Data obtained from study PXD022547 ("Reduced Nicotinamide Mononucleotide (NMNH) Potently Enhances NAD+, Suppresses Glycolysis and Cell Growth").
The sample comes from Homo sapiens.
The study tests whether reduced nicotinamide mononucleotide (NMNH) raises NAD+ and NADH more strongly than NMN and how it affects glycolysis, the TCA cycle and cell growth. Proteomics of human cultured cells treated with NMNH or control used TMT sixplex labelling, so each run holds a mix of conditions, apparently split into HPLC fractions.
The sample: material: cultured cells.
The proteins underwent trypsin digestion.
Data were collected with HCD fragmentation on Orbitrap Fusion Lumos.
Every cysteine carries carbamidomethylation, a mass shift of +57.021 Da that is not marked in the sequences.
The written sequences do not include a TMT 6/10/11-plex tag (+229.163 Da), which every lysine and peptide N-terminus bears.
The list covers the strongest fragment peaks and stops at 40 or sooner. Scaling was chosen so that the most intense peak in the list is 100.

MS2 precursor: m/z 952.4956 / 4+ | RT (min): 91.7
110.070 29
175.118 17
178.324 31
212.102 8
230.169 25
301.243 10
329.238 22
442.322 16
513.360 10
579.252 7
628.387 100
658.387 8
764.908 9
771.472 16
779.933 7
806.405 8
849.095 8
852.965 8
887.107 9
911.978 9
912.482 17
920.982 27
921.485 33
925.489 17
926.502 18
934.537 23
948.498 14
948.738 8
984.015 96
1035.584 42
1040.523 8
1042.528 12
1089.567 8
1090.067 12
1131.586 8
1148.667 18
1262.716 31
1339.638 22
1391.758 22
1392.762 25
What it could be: {"VLADPSDDTKGFFDPNTHENLTYLQLLER": "99%"}
Mods: only the fixed ones
Intensity explained: 85%
Backbone bonds with an ion: 18 of 28
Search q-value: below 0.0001
Protein match: Plectin (PLEC, Q15149)
Position in protein: 2979-3007
Protein's organism: Homo sapiens
Observed mass: 3805.953 Da
Residues the ladder does not order: P5-D8, T9-F12, P15-N16, Q25-E28
Fragment matches: 110.070 immonium H, 175.118 y1, 212.102 int(PN), 230.169 intact tag, 301.243 a1, 329.238 b1, 442.322 b2, 513.360 b3, 579.252 int(PNTHE), 628.387 b4, 658.387 y5, 764.908 y12^2+, 771.472 y6, 849.095 b19^3+, 852.965 b12^2+, 887.107 b20^3+, 911.978 y15-H2O^2+, 912.482 y15-H2O^2+ isotope, 920.982 y15^2+, 921.485 y15^2+ isotope, 926.502 b13^2+, 934.537 y7, 984.015 b14^2+, 1035.584 y8, 1042.528 b8, 1089.567 b16^2+, 1090.067 b16^2+ isotope, 1148.667 y9, 1262.716 y10, 1391.758 y11, 1392.762 y11 isotope